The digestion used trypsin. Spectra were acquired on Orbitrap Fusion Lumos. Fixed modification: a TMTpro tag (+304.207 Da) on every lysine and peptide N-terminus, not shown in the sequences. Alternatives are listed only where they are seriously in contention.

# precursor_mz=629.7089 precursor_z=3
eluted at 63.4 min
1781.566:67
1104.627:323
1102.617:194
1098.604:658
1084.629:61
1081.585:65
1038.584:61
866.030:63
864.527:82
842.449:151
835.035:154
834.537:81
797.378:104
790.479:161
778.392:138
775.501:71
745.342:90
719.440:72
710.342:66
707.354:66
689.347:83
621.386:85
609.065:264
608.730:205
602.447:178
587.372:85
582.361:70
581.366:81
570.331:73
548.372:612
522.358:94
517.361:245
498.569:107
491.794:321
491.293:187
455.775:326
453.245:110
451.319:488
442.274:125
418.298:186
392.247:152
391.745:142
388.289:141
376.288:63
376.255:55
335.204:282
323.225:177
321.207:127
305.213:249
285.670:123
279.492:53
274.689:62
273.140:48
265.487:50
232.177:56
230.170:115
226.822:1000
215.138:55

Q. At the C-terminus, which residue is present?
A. The residue is lysine (K).

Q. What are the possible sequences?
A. HQVLQAMNLPK, confident, 99%

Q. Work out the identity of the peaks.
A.
548.37	y2
451.32	y1
455.78	b5(2+)
335.20	b3(2+)
305.21	cleaved tag
491.29	b6(2+)
391.75	b4(2+)
442.27	b1
285.67	b2(2+)
570.33	b2
775.50	y4
274.69	y2(2+)

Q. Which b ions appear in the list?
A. b1, b2, b3, b4, b5 and b6.